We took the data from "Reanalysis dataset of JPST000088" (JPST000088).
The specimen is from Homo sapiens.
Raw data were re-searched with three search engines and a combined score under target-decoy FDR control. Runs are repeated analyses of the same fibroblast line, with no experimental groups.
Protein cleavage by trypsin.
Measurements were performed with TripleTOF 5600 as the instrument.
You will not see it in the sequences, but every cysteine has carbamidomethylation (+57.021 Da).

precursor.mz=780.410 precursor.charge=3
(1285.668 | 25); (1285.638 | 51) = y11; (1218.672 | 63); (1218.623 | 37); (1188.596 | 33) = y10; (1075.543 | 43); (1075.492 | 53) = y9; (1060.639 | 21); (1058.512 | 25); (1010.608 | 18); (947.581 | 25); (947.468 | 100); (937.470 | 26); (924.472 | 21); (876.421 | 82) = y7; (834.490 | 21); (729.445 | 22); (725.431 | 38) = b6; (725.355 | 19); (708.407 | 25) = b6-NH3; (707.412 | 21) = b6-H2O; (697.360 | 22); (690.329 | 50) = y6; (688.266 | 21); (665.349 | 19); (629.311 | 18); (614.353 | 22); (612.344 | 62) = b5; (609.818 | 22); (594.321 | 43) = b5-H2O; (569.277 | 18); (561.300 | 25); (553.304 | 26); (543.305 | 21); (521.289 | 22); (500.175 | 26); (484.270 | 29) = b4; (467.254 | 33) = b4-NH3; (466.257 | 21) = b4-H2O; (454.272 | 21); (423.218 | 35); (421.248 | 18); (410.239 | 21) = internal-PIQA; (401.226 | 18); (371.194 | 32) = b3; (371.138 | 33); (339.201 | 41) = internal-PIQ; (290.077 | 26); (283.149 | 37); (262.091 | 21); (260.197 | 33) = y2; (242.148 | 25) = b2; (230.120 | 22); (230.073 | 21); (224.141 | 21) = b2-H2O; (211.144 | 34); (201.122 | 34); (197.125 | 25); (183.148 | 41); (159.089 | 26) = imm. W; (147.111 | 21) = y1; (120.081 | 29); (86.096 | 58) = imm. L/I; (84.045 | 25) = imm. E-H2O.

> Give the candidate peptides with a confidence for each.
QLELQILSEPIQAWEGEDIK
Match confidence: firm, 99%
Other possibilities: n/a

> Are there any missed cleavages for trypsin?
None were missed.